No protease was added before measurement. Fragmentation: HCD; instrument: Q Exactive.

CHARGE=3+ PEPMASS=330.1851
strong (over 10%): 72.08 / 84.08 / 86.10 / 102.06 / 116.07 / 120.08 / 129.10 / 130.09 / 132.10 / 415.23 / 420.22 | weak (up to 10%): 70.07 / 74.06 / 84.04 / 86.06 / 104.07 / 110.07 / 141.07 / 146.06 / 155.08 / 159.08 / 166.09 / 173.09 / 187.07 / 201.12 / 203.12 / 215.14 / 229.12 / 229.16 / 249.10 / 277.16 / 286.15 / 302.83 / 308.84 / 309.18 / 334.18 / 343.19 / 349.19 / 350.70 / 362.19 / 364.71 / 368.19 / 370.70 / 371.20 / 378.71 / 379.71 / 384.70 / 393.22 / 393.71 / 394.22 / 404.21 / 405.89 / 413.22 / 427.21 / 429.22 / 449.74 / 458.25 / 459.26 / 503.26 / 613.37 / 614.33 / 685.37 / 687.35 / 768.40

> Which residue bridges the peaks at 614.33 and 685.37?
The separation is 71.04, consistent with alanine (A) at residue mass 71.04.

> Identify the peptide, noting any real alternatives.
AEREKAATL
Certainty: very strong

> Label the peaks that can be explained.
74.06 -> T immonium; 84.04 -> E-H2O immonium; 84.08 -> K-NH3 immonium; 86.10 -> L/I immonium; 102.06 -> E immonium; 132.10 -> y1; 173.09 -> a2; 215.14 -> y2-H2O; 334.18 -> b6-H2O^2; 343.19 -> b6^2; 378.71 -> b7^2; 420.22 -> b8-H2O^2; 429.22 -> b8^2; 459.26 -> y8^2; 614.33 -> b5; 685.37 -> b6